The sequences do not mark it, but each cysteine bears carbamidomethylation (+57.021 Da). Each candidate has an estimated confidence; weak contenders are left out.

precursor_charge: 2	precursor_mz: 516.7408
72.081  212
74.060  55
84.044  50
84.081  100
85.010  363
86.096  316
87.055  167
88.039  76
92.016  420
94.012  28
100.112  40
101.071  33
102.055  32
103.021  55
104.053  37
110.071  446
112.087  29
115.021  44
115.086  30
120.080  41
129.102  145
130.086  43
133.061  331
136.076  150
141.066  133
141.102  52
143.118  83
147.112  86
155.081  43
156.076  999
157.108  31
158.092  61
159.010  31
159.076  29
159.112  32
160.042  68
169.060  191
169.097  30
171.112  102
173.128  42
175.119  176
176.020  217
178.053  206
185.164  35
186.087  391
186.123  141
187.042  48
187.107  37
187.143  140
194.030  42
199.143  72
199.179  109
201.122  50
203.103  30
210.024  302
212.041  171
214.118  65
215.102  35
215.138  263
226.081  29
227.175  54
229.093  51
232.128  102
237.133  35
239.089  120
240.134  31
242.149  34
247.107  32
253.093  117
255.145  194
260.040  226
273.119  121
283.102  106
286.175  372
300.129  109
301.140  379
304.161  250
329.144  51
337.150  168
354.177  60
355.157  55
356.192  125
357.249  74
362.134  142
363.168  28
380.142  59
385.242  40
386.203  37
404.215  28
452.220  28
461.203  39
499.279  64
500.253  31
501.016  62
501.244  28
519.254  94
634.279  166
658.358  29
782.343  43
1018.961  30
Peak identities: 156.076 -> y(1)+, 110.071 -> H immonium, 186.087 -> b(2)+, 72.081 -> V immonium, 255.145 -> y(2)+, 169.060 -> b(2)-NH3+, 87.055 -> N immonium, 634.279 -> y(5)+, 136.076 -> Y immonium, 362.134 -> int(DYT-H2O), 356.192 -> y(3)+, 300.129 -> b(3)+, 283.102 -> b(3)-NH3+, 519.254 -> y(4)+, 88.039 -> D immonium, 158.092 -> a(2)+, 380.142 -> int(DYT), 74.060 -> T immonium, 329.144 -> int(NVD), 237.133 -> y(2)-H2O+, 501.244 -> y(4)-H2O+
Match: ANNVDYTVH
Probability correct: 99%
Modified residues: none
Elemental formula: C44H65N13O16
Calculated mass: 1031.4672 Da
Intensity explained: 33%
Cleavages seen: 7 of 8
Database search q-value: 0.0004
Protein: Tripeptidyl-peptidase 2 (Tpp2, Q64514)
Species: Mus musculus
Cleavage: one end was not made by the enzyme

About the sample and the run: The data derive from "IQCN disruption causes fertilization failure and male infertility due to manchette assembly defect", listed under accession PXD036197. Sampled organism(s): Mus musculus. Conditions of this sample: strain: C57BL/6J; material: testis; time: 8 weeks of age; extract: calmodulin immunoprecipitation eluate. Digestion: trypsin. The instrument in this experiment was Q Exactive HF. Fragment peaks have been charge-reduced to 1+ wherever their charge could be determined.